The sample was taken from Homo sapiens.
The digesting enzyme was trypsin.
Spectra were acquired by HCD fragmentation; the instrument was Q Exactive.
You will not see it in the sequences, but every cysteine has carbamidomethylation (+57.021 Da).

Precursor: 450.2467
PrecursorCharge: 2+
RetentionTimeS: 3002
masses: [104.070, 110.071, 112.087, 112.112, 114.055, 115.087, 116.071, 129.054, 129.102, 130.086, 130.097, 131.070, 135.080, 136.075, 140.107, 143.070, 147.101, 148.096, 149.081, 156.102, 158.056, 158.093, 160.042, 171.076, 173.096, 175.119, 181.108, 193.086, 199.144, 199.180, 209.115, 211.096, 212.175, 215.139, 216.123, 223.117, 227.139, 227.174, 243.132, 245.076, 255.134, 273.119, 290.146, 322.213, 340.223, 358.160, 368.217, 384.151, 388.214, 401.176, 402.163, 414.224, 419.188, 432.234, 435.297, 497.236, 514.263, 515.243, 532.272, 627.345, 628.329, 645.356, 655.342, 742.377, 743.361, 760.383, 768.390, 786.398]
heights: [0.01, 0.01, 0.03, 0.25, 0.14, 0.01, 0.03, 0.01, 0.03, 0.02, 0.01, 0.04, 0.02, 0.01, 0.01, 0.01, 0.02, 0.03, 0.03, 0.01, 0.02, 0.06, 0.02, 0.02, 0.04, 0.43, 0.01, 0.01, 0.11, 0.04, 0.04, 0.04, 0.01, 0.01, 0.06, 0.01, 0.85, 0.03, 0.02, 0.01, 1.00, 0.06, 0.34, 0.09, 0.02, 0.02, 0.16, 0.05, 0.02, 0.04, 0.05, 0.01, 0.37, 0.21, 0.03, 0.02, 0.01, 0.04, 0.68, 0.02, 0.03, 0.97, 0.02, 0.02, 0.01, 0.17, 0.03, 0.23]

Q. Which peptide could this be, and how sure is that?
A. (+26.02)-LDLLEDR
Reliability: good, 90%

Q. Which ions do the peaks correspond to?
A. y_1 175.119, y_2 290.146, y_3 419.188, y_4 532.272, y_5 645.356, y_6 760.383, b_1 140.107, b_2 255.134, b_3 368.217, y_1-NH3 158.093, y_2-NH3 273.119, y_3-H2O 401.176, y_3-NH3 402.163, y_4-H2O 514.263, y_4-NH3 515.243, y_5-H2O 627.345, y_5-NH3 628.329, y_6-H2O 742.377, y_6-NH3 743.361, a_1 112.112, a_2 227.139, a_3 340.223, int(LL-CO) 199.180, int(LE-CO) 215.139, int(LL) 227.174, int(LE) 243.132, int(ED) 245.076, int(LED) 358.160, imm R-NH3 112.087

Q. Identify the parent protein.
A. Neutral alpha-glucosidase AB (GANAB, Q14697), residues 158 to 164.

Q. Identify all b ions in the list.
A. b1, b2 and b3.